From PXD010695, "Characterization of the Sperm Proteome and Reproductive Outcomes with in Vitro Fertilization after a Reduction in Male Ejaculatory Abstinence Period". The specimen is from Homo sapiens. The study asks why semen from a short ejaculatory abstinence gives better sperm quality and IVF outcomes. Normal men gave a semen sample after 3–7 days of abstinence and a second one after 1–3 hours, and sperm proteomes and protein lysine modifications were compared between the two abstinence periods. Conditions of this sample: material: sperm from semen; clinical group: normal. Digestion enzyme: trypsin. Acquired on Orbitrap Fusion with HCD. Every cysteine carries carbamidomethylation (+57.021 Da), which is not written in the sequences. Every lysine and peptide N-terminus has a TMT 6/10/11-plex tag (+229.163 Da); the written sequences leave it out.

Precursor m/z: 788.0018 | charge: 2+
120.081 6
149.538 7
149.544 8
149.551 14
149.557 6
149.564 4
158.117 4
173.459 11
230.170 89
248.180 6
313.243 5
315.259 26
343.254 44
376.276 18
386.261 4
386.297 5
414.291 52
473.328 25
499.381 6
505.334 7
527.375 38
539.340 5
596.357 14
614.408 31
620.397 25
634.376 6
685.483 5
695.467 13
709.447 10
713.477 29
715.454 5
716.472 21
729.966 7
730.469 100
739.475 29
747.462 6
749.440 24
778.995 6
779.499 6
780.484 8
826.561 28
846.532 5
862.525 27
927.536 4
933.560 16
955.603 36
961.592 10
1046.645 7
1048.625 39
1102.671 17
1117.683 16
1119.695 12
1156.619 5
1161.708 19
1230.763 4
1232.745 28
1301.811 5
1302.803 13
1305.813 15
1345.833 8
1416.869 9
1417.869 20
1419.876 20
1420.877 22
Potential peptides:
1. IAISVIEFKP, secure
Theoretical neutral mass: 1573.9849 Da
Mass error: +2.6 ppm
Explained intensity: 67%
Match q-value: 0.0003
Observed mass: 1573.989 Da
Peak identities: b9++ at 730.469 | cleaved tag at 230.170 | b2 at 414.291 | b1 at 343.254 | y7 at 1048.625 | b3 at 527.375 | b7 at 955.603 | b4 at 614.408 | b5 at 713.477 | y9 at 1232.745 | b6 at 826.561 | y5 at 862.525 | a1 at 315.259 | y3 at 620.397 | y2 at 473.328 | y4 at 749.440 | y8 at 1161.708 | b8 at 1102.671 | b5-H2O at 695.467 | y6 at 961.592 | FK internal at 505.334 | precursor-H2O++ M+1 at 779.499 | IEFK internal at 747.462 | imm F at 120.081 | a3 at 499.381 | precursor-H2O++ at 778.995 | EFK internal at 634.376 | a5 at 685.483 | a2 at 386.297